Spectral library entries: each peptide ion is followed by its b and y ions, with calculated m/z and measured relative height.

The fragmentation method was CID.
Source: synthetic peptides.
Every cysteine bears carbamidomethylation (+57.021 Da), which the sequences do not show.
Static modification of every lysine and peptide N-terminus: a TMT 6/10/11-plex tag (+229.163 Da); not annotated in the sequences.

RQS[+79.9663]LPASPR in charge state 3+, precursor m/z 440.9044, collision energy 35
[175.119,2] y1
[193.639,2] b1²⁺
[257.669,6] b2²⁺
[264.150,10] y5²⁺
[272.172,3] y2
[341.168,15] b3²⁺
[359.204,4] y3
[386.271,2] b1
[397.710,3] b4²⁺
[430.241,4] y4
[481.755,3] b6²⁺
[525.271,3] b7²⁺
[527.294,100] y5
[573.797,2] b8²⁺
[640.378,17] y6

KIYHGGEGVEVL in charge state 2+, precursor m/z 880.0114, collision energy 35
[557.842,3] b6²⁺
[587.428,3] b1
[622.364,17] b7²⁺
[650.874,20] b8²⁺
[700.512,35] b2
[759.388,1] y8
[764.930,100] b10²⁺
[814.464,45] b11²⁺
[863.576,5] b3
[896.447,2] y9
[1000.634,9] b4
[1057.656,2] b5
[1059.510,2] y10
[1172.595,1] y11
[1243.720,1] b7

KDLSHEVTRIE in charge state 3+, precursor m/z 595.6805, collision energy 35
[261.145,1] y2
[294.218,6] b1²⁺
[351.731,100] b2²⁺
[408.273,11] b3²⁺
[417.246,5] y3
[442.235,17] y7²⁺
[451.789,15] b4²⁺
[485.751,6] y8²⁺
[518.293,7] y4
[520.319,26] b5²⁺
[542.293,6] y9²⁺
[584.840,35] b6²⁺
[587.428,5] b1
[617.362,24] y5
[634.374,17] b7²⁺
[684.898,10] b8²⁺
[702.455,15] b2
[746.404,32] y6
[762.949,2] b9²⁺
[815.539,91] b3
[819.491,4] b10²⁺
[883.463,15] y7
[902.571,6] b4
[970.495,10] y8
[1083.579,25] y9
[1198.606,2] y10

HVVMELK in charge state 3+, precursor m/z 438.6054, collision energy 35
[233.652,5] b2²⁺
[245.184,2] y2²⁺
[375.225,5] y4²⁺
[376.276,33] y1
[424.759,2] y5²⁺
[469.770,55] b6²⁺
[489.360,99] y2
[565.366,100] b3
[618.402,45] y3
[696.406,14] b4
[749.443,27] y4
[825.449,15] b5

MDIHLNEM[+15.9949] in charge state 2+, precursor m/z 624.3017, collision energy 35
[295.096,7] y2
[361.211,2] b1
[363.694,25] b4²⁺
[409.139,22] y3
[420.236,16] b5²⁺
[476.238,74] b2
[477.257,86] b6²⁺
[522.223,20] y4
[541.779,100] b7²⁺
[589.322,26] b3
[659.282,10] y5
[726.381,53] b4
[772.366,31] y6
[839.465,64] b5
[887.393,2] y7
[953.508,23] b6
[1082.550,4] b7

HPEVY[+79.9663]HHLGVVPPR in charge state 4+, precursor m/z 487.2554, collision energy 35
[175.119,6] y1
[184.118,1] b1²⁺
[185.116,2] y3²⁺
[234.650,2] y4²⁺
[272.172,2] y2
[284.184,1] y5²⁺
[297.166,10] b3²⁺
[312.695,5] y6²⁺
[337.866,1] y9³⁺
[346.700,2] b4²⁺
[358.165,7] b6³⁺
[367.229,88] b1
[369.224,32] y3
[403.852,43] b7³⁺
[418.876,1] y10³⁺
[437.767,15] y8²⁺
[441.546,31] b8³⁺
[451.899,9] y11³⁺
[460.553,34] b9³⁺
[464.282,6] b2
[468.293,36] y4
[493.576,11] b10³⁺
[494.913,3] y12³⁺
[506.296,6] y9²⁺
[526.599,5] b11³⁺
[527.264,100] y13³⁺
[536.744,7] b6²⁺
[567.361,10] y5
[591.301,13] b13³⁺
[593.324,3] b3
[605.274,22] b7²⁺
[624.383,50] y6
[627.811,9] y10²⁺
[677.345,27] y11²⁺
[690.327,3] b9²⁺
[692.393,3] b4
[737.467,9] y7
[739.861,8] b10²⁺
[741.866,3] y12²⁺
[789.395,3] b11²⁺
[790.393,2] y13²⁺
[886.448,1] b13²⁺
[935.423,2] b5

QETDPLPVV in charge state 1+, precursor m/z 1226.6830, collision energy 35
[358.229,1] b1
[487.271,7] b2
[588.319,6] b3
[703.346,100] b4
[800.399,6] b5
[913.483,57] b6
[1010.536,3] b7
[1109.604,34] b8

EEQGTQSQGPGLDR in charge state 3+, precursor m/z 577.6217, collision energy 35
[175.119,4] y1
[230.629,3] y4²⁺
[279.156,5] y5²⁺
[290.146,9] y2
[307.666,3] y6²⁺
[359.213,1] b1
[371.696,5] y7²⁺
[403.230,3] y3
[415.212,7] y8²⁺
[460.251,4] y4
[479.241,6] y9²⁺
[488.255,5] b2
[529.765,5] y10²⁺
[557.304,100] y5
[558.276,18] y11²⁺
[614.326,41] y6
[616.314,7] b3
[622.305,2] y12²⁺
[673.335,4] b4
[686.826,4] y13²⁺
[742.384,12] y7
[774.383,6] b5
[829.416,11] y8
[902.442,8] b6
[957.475,2] y9
[989.474,1] b7
[1117.532,1] b8
[1174.554,1] b9

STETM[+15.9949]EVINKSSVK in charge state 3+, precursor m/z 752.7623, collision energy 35
[376.276,1] y1
[649.408,1] y4
[666.934,1] y8²⁺
[731.456,100] y9²⁺

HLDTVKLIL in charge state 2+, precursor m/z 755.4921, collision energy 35
[367.229,13] b1
[480.313,10] b2
[576.861,42] b6²⁺
[595.340,60] b3
[633.403,90] b7²⁺
[689.945,100] b8²⁺
[696.388,6] b4
[715.528,11] y4
[795.456,5] b5
[814.596,5] y5
[915.644,50] y6
[1030.671,18] y7
[1143.755,22] y8

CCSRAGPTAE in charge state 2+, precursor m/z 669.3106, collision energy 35
[219.098,2] y2
[390.201,22] b1
[417.198,11] y4
[432.705,6] b5²⁺
[461.215,9] b6²⁺
[474.219,8] y5
[474.714,14] y9²⁺
[509.742,6] b7²⁺
[545.257,8] y6
[550.232,16] b2
[560.265,71] b8²⁺
[595.784,100] b9²⁺
[637.264,41] b3
[701.358,6] y7
[788.390,14] y8
[793.365,12] b4
[864.402,7] b5
[921.423,7] b6
[948.420,39] y9